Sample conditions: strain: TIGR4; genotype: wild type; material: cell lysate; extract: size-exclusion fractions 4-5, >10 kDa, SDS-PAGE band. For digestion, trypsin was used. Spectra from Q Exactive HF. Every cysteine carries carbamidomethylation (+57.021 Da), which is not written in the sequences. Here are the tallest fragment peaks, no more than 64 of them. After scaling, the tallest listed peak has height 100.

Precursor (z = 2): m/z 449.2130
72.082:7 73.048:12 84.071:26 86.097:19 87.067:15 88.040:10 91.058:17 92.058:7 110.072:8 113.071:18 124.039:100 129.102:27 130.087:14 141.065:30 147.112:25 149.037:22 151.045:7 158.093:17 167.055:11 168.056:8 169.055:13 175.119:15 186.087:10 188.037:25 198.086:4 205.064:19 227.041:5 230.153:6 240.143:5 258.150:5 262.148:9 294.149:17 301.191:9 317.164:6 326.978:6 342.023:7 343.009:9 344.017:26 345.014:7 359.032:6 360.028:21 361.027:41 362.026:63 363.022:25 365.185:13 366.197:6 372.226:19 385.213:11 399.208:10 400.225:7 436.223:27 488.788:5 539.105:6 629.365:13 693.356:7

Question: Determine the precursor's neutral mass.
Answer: Taking the proton mass 1.00728 off the m/z and then multiplying by 2 gives 896.411 Da.

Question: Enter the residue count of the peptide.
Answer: 9 residues.

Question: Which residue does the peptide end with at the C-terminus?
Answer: K, lysine.

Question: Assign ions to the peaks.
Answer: 147.112 y1, 294.149 y2, 365.185 y3, 436.223 y4, 693.356 y7, 205.064 b2, 129.102 y1-18, 130.087 y1-17, 372.226 y4-64, 629.365 y7-64, 141.065 b2-64, 198.086 b3-64, 86.097 L/I immonium

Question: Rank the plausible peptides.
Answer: GM(ox)GSIAAM(ox)K
How sure: 0.99
Alternatives: none

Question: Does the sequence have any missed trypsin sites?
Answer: Count: 0.

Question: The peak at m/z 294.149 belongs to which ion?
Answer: m/z 294.149, ion y2, the last 2 residues (MK), charge 1+.

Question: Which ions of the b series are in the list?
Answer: b2.